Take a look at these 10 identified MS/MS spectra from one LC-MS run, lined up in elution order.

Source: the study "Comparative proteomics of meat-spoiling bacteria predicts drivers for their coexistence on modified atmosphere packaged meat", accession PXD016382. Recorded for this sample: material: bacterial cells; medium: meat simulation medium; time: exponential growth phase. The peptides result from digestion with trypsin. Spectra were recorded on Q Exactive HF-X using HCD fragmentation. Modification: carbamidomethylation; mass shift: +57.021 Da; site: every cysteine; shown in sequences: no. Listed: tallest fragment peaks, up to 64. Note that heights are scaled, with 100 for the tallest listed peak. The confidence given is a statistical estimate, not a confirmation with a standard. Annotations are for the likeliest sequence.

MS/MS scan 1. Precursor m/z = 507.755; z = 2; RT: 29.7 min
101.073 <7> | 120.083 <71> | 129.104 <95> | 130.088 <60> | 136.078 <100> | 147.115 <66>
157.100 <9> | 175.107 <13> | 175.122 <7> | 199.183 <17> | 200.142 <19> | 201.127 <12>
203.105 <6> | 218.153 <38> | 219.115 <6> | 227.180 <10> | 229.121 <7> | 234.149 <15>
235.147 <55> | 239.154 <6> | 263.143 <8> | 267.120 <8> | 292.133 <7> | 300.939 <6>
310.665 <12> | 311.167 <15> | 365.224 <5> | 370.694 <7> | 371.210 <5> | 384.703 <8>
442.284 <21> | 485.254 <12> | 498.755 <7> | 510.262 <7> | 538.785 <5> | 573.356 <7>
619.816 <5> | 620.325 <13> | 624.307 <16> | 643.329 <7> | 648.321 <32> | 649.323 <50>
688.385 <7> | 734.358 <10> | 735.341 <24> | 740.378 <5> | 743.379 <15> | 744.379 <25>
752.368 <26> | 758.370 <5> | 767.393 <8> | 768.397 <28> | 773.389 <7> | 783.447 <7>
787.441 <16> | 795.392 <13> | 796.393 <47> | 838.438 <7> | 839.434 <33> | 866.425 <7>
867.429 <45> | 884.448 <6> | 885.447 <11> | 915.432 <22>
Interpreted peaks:
m/z 147.115: y1
m/z 234.149: y2
m/z 510.262: y4
m/z 624.307: y5
m/z 752.368: y6
m/z 915.432: y7
m/z 263.143: b2
m/z 129.104: y1-H2O
m/z 130.088: y1-NH3
m/z 734.358: y6-H2O
m/z 735.341: y6-NH3
m/z 235.147: a2
m/z 498.755: precursor-H2O^2
m/z 101.073: immonium Q
m/z 120.083: immonium F
m/z 136.078: immonium Y
Peptide matches:
- VYQNFESK | 99%
Elemental formula: C46H67N11O15
Monoisotopic mass: 1013.4818 Da

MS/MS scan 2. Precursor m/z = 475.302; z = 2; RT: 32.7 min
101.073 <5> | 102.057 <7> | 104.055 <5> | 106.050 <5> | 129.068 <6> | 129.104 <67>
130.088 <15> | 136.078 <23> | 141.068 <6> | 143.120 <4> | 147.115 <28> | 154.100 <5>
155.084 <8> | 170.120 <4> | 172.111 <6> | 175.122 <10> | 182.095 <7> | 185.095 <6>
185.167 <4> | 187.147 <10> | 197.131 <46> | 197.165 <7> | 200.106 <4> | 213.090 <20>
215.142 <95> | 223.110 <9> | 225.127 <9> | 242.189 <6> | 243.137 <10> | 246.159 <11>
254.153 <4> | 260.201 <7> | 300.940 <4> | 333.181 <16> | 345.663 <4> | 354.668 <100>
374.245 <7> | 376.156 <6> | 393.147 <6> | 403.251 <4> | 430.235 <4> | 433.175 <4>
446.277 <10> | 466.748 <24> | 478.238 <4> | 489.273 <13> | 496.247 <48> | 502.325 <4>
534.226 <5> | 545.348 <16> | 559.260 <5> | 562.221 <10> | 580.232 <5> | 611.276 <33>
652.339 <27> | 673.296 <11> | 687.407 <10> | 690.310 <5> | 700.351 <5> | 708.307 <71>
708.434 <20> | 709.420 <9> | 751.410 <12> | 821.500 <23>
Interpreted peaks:
m/z 175.122: y1
m/z 446.277: y4
m/z 545.348: y5
m/z 821.500: y7
m/z 242.189: b2
m/z 136.078: immonium Y
Peptide matches:
- KLYVAVTR | 90%
Elemental formula: C44H76N12O11
Monoisotopic mass: 948.5757 Da

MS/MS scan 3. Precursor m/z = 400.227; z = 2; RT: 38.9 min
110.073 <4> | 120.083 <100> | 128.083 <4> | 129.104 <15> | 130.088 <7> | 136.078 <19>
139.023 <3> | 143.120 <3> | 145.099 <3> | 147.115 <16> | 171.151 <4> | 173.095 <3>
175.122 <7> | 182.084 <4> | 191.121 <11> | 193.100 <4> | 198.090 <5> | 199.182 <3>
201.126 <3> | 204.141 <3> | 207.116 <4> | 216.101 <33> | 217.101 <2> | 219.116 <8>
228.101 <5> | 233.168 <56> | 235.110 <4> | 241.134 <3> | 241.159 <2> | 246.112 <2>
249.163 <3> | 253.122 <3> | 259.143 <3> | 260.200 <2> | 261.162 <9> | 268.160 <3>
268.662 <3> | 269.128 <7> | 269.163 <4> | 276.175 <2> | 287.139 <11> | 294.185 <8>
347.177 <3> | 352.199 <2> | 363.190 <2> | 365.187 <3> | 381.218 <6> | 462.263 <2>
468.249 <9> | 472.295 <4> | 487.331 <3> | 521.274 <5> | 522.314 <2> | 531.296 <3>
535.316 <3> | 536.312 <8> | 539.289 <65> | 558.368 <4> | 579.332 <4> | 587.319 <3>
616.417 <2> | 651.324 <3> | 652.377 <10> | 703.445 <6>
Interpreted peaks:
m/z 147.115: y1
m/z 294.185: y2
m/z 381.218: y3
m/z 468.249: y4
m/z 539.289: y5
m/z 652.377: y6
m/z 261.162: b2
m/z 129.104: y1-H2O
m/z 130.088: y1-NH3
m/z 276.175: y2-H2O
m/z 521.274: y5-H2O
m/z 233.168: a2
m/z 207.116: int SF-CO
m/z 217.101: int SF-H2O
m/z 228.101: int ASS-H2O
m/z 235.110: int SF
m/z 246.112: int ASS
m/z 120.083: immonium F
Peptide matches:
- FIASSFK | 99%
Elemental formula: C39H58N8O10
Monoisotopic mass: 798.4276 Da

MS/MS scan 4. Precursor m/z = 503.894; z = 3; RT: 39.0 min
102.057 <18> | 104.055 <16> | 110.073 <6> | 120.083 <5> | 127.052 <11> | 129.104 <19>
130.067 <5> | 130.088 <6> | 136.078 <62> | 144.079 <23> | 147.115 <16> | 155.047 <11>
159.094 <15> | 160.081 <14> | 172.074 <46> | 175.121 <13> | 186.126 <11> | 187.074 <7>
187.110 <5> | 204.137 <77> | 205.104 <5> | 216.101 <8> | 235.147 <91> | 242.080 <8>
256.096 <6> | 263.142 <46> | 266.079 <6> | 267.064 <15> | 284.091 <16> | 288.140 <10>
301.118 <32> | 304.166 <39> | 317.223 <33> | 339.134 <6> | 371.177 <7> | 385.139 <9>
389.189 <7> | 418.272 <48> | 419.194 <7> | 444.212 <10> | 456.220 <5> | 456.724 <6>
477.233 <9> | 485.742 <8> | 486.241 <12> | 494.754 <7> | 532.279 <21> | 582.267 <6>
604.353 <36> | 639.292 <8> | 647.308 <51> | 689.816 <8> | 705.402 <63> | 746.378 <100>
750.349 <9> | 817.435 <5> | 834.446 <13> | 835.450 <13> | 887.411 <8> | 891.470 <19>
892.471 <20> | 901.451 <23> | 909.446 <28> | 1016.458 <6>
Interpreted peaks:
m/z 175.121: y1
m/z 750.349: y6
m/z 887.411: y7
m/z 444.212: y7^2
m/z 1016.458: y8
m/z 582.267: y9^2
m/z 639.292: y10^2
m/z 689.816: y11^2
m/z 205.104: a2
m/z 102.057: immonium E
m/z 104.055: immonium M
m/z 110.073: immonium H
m/z 120.083: immonium F
Peptide matches:
- MTNFEHDESIMR | 90%
Elemental formula: C62H96N18O22S2
Monoisotopic mass: 1508.6388 Da
Apparently also in the isolation window: NGETWTIGK (2+), giving y1 147.115, b2 172.074, y2 204.137, b3 301.118, y3 317.223, y4 418.272, y5 604.353, y6 705.402, y7 834.446, y8 891.470

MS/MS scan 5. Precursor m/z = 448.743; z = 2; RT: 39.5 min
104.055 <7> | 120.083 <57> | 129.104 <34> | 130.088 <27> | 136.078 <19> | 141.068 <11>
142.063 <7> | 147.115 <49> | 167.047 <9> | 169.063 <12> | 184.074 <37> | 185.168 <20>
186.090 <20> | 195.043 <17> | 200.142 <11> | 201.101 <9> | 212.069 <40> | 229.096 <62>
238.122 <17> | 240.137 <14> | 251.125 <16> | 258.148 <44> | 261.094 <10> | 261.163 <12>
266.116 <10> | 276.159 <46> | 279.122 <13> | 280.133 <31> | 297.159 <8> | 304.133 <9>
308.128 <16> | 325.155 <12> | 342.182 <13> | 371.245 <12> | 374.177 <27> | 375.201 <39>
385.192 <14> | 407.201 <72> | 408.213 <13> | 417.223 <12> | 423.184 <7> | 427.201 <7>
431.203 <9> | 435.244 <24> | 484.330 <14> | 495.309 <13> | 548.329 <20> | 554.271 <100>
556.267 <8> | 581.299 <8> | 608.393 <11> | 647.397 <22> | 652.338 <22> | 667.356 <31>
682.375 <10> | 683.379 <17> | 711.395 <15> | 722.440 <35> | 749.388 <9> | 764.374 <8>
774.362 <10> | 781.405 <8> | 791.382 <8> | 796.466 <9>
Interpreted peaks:
m/z 435.244: y3
m/z 548.329: y4
m/z 711.395: y5
m/z 186.090: b2
m/z 169.063: b2-NH3
m/z 104.055: immonium M
m/z 136.078: immonium Y
Peptide matches:
- ANYIM(+15.99)LR | 90%
Elemental formula: C39H65N11O11S
Monoisotopic mass: 895.4586 Da

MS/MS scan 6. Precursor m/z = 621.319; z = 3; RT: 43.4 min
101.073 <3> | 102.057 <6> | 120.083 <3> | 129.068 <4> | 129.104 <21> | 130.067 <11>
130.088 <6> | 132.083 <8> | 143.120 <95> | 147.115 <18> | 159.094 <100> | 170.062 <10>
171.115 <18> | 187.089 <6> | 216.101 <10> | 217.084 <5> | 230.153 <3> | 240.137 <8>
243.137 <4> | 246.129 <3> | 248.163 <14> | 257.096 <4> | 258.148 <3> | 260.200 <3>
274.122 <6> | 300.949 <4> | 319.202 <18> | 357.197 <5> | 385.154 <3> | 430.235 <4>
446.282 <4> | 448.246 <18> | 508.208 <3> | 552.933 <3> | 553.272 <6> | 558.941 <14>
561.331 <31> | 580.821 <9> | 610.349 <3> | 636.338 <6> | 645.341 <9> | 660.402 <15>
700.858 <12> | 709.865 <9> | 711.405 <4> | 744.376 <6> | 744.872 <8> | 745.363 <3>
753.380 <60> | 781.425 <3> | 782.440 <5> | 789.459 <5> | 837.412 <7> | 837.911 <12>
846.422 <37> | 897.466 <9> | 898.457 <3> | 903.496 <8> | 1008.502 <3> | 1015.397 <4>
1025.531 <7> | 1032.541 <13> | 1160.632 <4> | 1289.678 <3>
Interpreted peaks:
m/z 147.115: y1
m/z 248.163: y2
m/z 319.202: y3
m/z 448.246: y4
m/z 561.331: y5
m/z 660.402: y6
m/z 903.496: y8
m/z 1032.541: y9
m/z 1160.632: y10
m/z 580.821: y10^2
m/z 1289.678: y11
m/z 645.341: y11^2
m/z 709.865: y12^2
m/z 753.380: y13^2
m/z 846.422: y14^2
m/z 171.115: b2
m/z 357.197: b3
m/z 129.104: y1-H2O
m/z 130.088: y1-NH3
m/z 230.153: y2-H2O
m/z 430.235: y4-H2O
m/z 636.338: y11-H2O^2
m/z 700.858: y12-H2O^2
m/z 744.376: y13-H2O^2
m/z 744.872: y13-NH3^2
m/z 837.412: y14-H2O^2
m/z 837.911: y14-NH3^2
m/z 143.120: a2
m/z 217.084: int SE
m/z 240.137: int EK-H2O
m/z 243.137: int IE
m/z 246.129: int WS-CO
m/z 258.148: int EK
m/z 274.122: int WS
m/z 102.057: immonium E
m/z 159.094: immonium W
Peptide matches:
- GIWSEEKENEVIEATK | 99%
Elemental formula: C81H128N20O30
Monoisotopic mass: 1860.9105 Da

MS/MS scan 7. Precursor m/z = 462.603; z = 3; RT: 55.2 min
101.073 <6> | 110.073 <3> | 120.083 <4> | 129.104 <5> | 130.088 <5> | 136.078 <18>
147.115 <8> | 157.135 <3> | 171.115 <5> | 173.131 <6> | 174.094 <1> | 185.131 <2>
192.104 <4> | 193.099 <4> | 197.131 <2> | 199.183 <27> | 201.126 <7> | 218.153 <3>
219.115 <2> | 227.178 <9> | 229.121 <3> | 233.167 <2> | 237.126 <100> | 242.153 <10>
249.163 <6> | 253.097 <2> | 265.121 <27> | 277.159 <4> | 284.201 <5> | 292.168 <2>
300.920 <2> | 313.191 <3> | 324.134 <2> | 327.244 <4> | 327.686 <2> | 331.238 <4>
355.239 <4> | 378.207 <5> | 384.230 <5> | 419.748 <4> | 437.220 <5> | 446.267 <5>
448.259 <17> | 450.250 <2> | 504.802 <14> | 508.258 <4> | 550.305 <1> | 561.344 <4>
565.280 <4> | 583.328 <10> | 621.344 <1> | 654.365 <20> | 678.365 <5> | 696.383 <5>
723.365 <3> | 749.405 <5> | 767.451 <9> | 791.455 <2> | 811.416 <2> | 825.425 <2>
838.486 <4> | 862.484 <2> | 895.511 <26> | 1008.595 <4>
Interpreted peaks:
m/z 147.115: y1
m/z 218.153: y2
m/z 331.238: y3
m/z 446.267: y4
m/z 583.328: y5
m/z 292.168: y5^2
m/z 654.365: y6
m/z 327.686: y6^2
m/z 767.451: y7
m/z 384.230: y7^2
m/z 838.486: y8
m/z 419.748: y8^2
m/z 895.511: y9
m/z 448.259: y9^2
m/z 1008.595: y10
m/z 504.802: y10^2
m/z 561.344: y11^2
m/z 265.121: b2
m/z 378.207: b3
m/z 129.104: y1-H2O
m/z 130.088: y1-NH3
m/z 201.126: y2-NH3
m/z 237.126: a2
m/z 157.135: int AI-CO
m/z 171.115: int LG
m/z 185.131: int AI
m/z 199.183: int LL-CO
m/z 227.178: int LL
m/z 229.121: int DL
m/z 242.153: int LGA
m/z 249.163: int YL-CO
m/z 253.097: int HD
m/z 277.159: int YL
m/z 284.201: int LLG
m/z 313.191: int GAIA
m/z 324.134: int AHD
m/z 355.239: int LLGA
m/z 437.220: int IAHD
m/z 110.073: immonium H
m/z 136.078: immonium Y
Peptide matches:
- TYLLGAIAHDLAK | 99%
Elemental formula: C64H104N16O18
Monoisotopic mass: 1384.7715 Da

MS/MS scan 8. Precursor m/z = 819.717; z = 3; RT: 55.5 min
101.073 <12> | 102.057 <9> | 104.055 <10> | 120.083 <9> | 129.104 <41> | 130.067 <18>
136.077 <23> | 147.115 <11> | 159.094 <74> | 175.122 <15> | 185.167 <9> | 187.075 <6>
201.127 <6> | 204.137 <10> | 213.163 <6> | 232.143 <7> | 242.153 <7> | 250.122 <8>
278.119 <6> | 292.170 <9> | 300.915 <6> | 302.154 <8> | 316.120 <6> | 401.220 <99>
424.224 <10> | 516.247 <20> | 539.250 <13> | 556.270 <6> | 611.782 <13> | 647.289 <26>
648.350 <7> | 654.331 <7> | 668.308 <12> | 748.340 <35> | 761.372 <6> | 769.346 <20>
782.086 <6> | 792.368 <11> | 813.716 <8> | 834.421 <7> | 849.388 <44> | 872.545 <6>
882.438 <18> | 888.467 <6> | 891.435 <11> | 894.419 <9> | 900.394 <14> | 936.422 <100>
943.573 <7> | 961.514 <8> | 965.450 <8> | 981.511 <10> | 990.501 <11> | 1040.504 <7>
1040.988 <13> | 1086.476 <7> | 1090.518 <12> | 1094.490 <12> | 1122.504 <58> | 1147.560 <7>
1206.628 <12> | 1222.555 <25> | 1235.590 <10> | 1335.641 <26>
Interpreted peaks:
m/z 175.122: y1
m/z 401.220: y3
m/z 516.247: y4
m/z 647.289: y5
m/z 748.340: y6
m/z 849.388: y7
m/z 936.422: y8
m/z 1122.504: y9
m/z 1235.590: y10
m/z 292.170: b2
m/z 648.350: b6
m/z 894.419: b8
m/z 965.450: b9
m/z 1094.490: b10
m/z 1222.555: b11
m/z 611.782: b11^2
m/z 1335.641: b12
m/z 761.372: b7-H2O
m/z 813.716: precursor-H2O^3
m/z 187.075: int GE
m/z 242.153: int QL
m/z 316.120: int DAE
m/z 101.073: immonium Q
m/z 102.057: immonium E
m/z 104.055: immonium M
m/z 136.077: immonium Y
m/z 159.094: immonium W
Peptide matches:
- YKGLGEMDAEQLWSTTMDPER | 99%
Elemental formula: C105H161N27O37S2
Monoisotopic mass: 2456.0988 Da

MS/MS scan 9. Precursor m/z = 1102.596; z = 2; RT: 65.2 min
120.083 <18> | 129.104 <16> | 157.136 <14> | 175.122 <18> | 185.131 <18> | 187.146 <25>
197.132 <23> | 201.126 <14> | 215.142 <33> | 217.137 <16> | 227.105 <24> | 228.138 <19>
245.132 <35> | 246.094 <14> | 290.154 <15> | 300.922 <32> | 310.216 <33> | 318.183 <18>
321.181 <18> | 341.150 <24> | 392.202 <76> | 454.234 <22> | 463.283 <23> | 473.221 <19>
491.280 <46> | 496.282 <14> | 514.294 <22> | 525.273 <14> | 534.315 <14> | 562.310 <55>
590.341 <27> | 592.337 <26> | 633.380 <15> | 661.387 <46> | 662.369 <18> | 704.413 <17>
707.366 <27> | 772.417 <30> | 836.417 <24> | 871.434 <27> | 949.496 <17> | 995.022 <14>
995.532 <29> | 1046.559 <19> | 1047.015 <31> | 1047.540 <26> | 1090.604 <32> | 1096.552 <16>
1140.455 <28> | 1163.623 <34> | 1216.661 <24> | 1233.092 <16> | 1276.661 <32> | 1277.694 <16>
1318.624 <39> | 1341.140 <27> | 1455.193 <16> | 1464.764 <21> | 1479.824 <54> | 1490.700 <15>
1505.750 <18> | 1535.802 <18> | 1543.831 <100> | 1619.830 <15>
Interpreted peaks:
m/z 321.181: y3
m/z 592.337: y6
m/z 707.366: y7
m/z 836.417: y8
m/z 949.496: y9
m/z 1163.623: y11
m/z 1464.764: y14
m/z 1535.802: y15
m/z 995.022: y19^2
m/z 215.142: b2
m/z 129.104: y1-H2O
m/z 197.132: b2-H2O
m/z 187.146: a2
m/z 995.532: y19^2 isotope
Peptide matches:
- LTPENLAGMITLIEDGTISSK with an M+1 precursor | 90%
Elemental formula: C95H163N23O34S
Monoisotopic mass: 2202.1454 Da

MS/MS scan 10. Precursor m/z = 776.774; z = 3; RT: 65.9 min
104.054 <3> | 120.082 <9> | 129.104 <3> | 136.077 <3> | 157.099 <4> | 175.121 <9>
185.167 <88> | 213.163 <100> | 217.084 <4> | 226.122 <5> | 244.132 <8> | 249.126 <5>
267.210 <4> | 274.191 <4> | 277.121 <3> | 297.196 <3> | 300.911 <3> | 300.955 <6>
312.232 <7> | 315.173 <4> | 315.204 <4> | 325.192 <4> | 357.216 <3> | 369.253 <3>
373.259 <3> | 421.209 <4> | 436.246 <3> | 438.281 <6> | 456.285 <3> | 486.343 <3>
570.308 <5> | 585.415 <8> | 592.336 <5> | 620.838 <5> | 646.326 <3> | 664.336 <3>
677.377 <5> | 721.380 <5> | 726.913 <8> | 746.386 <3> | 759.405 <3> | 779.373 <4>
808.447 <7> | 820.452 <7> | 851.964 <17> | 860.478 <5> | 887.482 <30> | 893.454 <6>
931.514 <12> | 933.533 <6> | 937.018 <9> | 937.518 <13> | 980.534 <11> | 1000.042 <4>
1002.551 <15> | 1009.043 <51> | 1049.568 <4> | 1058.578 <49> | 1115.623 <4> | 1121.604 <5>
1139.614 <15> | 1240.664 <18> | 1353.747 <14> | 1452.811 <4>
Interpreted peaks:
m/z 175.121: y1
m/z 274.191: y2
m/z 373.259: y3
m/z 486.343: y4
m/z 585.415: y5
m/z 860.478: y7
m/z 931.514: y8
m/z 1002.551: y9
m/z 1139.614: y10
m/z 570.308: y10^2
m/z 1240.664: y11
m/z 620.838: y11^2
m/z 1353.747: y12
m/z 677.377: y12^2
m/z 1452.811: y13
m/z 726.913: y13^2
m/z 808.447: y14^2
m/z 851.964: y15^2
m/z 887.482: y16^2
m/z 937.018: y17^2
m/z 980.534: y18^2
m/z 1009.043: y19^2
m/z 1058.578: y20^2
m/z 213.163: b2
m/z 312.232: b3
m/z 369.253: b4
m/z 456.285: b5
m/z 1121.604: y10-H2O
m/z 1000.042: y19-H2O^2
m/z 1049.568: y20-H2O^2
m/z 438.281: b5-H2O
m/z 185.167: a2
m/z 129.104: int VG-CO
m/z 157.099: int VG
m/z 226.122: int VGS-H2O
m/z 244.132: int VGS
m/z 357.216: int LVGS
m/z 136.077: immonium Y
m/z 937.518: y17^2 isotope
Peptide matches:
- VLVGSVASYVITHAACDVLVVR | 99%
Elemental formula: C104H174N28O30S
Monoisotopic mass: 2327.2671 Da